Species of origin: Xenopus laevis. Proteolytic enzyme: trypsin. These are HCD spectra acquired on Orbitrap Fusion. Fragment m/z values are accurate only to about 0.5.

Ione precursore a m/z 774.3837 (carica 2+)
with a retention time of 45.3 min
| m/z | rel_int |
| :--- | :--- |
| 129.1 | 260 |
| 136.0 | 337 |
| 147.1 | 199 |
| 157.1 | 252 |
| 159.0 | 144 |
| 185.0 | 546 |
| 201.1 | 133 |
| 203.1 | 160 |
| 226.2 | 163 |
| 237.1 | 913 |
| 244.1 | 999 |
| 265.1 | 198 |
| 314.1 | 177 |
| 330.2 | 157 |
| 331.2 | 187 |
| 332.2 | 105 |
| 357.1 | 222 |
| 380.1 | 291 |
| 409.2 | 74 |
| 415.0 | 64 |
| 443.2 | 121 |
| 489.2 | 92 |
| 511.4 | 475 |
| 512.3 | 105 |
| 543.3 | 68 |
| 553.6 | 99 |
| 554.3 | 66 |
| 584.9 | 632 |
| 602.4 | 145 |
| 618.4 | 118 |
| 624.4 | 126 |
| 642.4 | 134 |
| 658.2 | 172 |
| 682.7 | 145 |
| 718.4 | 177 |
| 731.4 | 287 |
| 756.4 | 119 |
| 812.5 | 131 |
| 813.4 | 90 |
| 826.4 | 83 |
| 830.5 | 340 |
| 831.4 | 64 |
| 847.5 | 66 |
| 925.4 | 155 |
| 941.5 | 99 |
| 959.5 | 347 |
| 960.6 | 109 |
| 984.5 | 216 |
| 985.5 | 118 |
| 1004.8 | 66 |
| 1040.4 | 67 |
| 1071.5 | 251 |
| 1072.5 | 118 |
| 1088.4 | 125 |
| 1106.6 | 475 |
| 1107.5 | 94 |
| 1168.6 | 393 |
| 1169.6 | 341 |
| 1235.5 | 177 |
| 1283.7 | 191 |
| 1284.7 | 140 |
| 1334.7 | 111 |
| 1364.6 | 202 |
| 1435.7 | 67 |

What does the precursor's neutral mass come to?
1546.753 Da = 2 × (m/z − 1.00728).

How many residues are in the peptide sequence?
It contains 15 residues.

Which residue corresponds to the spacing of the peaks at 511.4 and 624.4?
The separation is 113.0, consistent with leucine or isoleucine (L/I) at residue mass 113.1.

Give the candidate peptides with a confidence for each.
TYDPSGDSTLPAVPK, 99%

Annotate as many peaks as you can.
129.1 y1-H2O; 136.0 Y immonium; 147.1 y1; 226.2 y2-H2O; 237.1 a2; 244.1 y2; 265.1 b2; 380.1 b3; 511.4 y5; 512.3 y5 13C; 584.9 y12 2+; 624.4 y6; 642.4 y13 2+; 812.5 y8; 984.5 y10; 985.5 y10 13C; 1071.5 y11; 1072.5 y11 13C; 1168.6 y12; 1169.6 y12 13C; 1283.7 y13; 1284.7 y13 13C